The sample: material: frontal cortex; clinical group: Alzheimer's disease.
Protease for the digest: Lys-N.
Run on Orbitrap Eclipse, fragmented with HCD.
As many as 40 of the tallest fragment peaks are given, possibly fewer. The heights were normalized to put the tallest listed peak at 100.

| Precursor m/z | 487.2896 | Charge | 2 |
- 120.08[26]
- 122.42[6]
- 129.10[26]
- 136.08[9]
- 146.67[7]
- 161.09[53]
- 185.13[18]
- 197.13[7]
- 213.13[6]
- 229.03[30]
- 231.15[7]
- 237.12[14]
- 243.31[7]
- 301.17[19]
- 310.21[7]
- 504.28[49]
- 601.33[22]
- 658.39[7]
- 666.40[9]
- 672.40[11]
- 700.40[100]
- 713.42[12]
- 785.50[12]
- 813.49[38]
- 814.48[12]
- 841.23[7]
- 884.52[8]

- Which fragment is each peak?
  161.09: y2 +AA; 504.28: b4; 601.33: b5 +P; 301.17: b5²⁺; 700.40: b6 +V; 813.49: b7 +L; 884.52: b8 +A; 672.40: a6; 785.50: a7; 185.13: int. LA; 197.13: int. PV; 310.21: int. PVL; 120.08: F immonium

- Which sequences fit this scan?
  #1 KEVFPVLAA 99%

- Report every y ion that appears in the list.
  y2.

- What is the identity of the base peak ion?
  m/z 700.40 is identified as b6, representing the first 6 residues (KEVFPV), charge 1+.

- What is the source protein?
  Programmed cell death 6-interacting protein (PDCD6IP, Q8WUM4), residues 239 to 247.

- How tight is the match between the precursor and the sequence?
  m/z calculated: 487.2895. Resulting error: +0.2 ppm.